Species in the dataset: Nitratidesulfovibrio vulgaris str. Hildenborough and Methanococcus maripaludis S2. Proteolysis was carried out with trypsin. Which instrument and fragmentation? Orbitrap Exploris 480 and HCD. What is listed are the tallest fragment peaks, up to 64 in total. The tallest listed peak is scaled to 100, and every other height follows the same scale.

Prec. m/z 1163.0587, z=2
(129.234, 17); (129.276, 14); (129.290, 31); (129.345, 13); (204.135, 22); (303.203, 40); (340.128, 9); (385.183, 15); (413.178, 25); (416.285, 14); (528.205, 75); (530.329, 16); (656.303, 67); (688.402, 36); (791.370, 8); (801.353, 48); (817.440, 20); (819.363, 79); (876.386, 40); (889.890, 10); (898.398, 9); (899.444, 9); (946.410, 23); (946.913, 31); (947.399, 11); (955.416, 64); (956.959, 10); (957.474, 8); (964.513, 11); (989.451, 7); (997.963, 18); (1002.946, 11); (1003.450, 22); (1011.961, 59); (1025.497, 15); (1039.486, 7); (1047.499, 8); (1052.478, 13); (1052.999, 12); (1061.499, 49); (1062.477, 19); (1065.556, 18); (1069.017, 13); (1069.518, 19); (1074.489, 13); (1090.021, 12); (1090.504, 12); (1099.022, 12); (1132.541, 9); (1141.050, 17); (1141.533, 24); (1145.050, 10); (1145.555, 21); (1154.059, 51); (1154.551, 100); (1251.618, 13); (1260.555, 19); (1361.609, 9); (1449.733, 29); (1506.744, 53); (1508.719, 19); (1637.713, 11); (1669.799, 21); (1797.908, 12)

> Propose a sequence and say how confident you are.
1) TSSHDKYGPTGETFEGTNIVGK: 99%

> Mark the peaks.
y2 (204.135), y3 (303.203), y4 (416.285), y5 (530.329), y7 (688.402), y8 (817.440), y9 (964.513), y10 (1065.556), y12 (1251.618), y14 (1449.733), y15 (1506.744), y16 (1669.799), y17 (1797.908), y17^2 (899.444), y18^2 (956.959), y19^2 (1025.497), y20^2 (1069.017), b4 (413.178), b5 (528.205), b6 (656.303), b7 (819.363), b8 (876.386), b10 (1074.489), b12 (1260.555), b13 (1361.609), b15 (1637.713), b17^2 (898.398), b18^2 (955.416), b19^2 (1011.961), b20^2 (1061.499), b7-H2O (801.353), b17-NH3^2 (889.890), b18-H2O^2 (946.410), b18-NH3^2 (946.913), b19-H2O^2 (1002.946), b19-NH3^2 (1003.450), b20-H2O^2 (1052.478), a4 (385.183), a7 (791.370), p-H2O^2 (1154.059), p-NH3^2 (1154.551), int(SHD) (340.128), y20^2+i (1069.518)